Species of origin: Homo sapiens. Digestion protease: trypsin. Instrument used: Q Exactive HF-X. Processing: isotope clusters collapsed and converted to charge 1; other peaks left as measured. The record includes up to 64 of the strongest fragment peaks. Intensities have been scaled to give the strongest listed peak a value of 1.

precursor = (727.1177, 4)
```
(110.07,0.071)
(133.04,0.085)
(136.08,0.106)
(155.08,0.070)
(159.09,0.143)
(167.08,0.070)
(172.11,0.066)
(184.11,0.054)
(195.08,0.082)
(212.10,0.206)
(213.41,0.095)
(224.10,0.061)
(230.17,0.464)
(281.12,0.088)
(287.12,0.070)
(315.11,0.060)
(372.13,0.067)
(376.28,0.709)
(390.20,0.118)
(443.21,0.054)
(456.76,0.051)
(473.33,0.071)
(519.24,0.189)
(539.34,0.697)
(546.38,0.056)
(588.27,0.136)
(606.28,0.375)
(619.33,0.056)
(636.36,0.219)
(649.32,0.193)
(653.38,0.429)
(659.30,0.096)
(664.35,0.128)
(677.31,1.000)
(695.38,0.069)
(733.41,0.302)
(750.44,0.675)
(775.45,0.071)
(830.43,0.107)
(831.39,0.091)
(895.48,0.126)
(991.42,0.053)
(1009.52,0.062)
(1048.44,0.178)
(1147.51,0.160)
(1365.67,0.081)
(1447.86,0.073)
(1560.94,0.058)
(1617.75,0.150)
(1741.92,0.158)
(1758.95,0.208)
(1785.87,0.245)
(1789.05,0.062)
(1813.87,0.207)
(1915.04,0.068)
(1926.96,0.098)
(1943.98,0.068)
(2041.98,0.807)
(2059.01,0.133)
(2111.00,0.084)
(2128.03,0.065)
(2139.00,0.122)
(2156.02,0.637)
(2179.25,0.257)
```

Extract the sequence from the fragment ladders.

The precursor is at m/z 727.1177, its charge is 4+, and its neutral mass is 2904.442 Da.

y series read C-terminus first; origin at water plus a proton (19.018):
y1 376.28: +357.26 = K(+229.16)
y2 539.34: +163.06 = Y
y3 653.38: +114.04 = N
y4 750.44: +97.06 = P
y? 1758.95: +1008.51 = an unresolved gap
y? 1915.04: +156.09 = tentatively R, or G + V, order unknown
Gap from the last y ion to MH+: 990.41 = an unresolved gap

b series, read from the N-terminus, beginning at a proton (1.007):
b1 390.20: +389.19 = C(+57.02) with the terminal +229.16
b2 519.24: +129.04 = E
b3 606.28: +87.04 = S
b4 677.31: +71.03 = A
b6 831.39: +154.08 = tentatively G + P, order unknown
b7 991.42: +160.03 = C(+57.02)
b8 1048.44: +57.02 = G
b9 1147.51: +99.07 = V
b? 1617.75: +470.24 = an unresolved gap
b? 1813.87: +196.12 = tentatively P + V, order unknown
b? 1926.96: +113.09 = L/I
b? 2041.98: +115.02 = D
b? 2156.02: +114.04 = N

From these steps alone: (tmt)-C(cam)ESA[154.08]C(cam)GV[470.24][196.12]LDNPNYK(tmt). L is written for L/I.

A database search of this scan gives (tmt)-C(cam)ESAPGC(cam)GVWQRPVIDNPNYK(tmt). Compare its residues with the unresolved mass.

PG accounts for the 154.08 gap (calc. 154.074).
WQR accounts for the 470.24 gap (calc. 470.239).
PV accounts for the 196.12 gap (calc. 196.121).
Calculated mass 2904.442 Da; observed 2904.442 Da.

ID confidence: 0.99
Labelled peaks: 133.04 = imm(C(cam)); 136.08 = imm(Y); 155.08 = PG internal; 159.09 = imm(W); 184.11 = NP-CO internal; 212.10 = NP internal; 230.17 = cleaved tag; 315.11 = PGC(cam) internal; 372.13 = PGC(cam)G internal; 376.28 = y1; 390.20 = b1; 519.24 = b2; 539.34 = y2; 588.27 = b3-H2O; 606.28 = b3; 636.36 = y3-NH3; 649.32 = a4; 653.38 = y3; 659.30 = b4-H2O; 677.31 = b4; 733.41 = y4-NH3; 750.44 = y4; 831.39 = b6; 991.42 = b7; 1048.44 = b8; 1147.51 = b9; 1617.75 = b12; 1741.92 = y12-NH3; 1758.95 = y12; 1785.87 = a14; 1813.87 = b14; 1915.04 = y14; 1926.96 = b15; 2041.98 = b16; 2128.03 = a17; 2139.00 = b17-NH3; 2156.02 = b17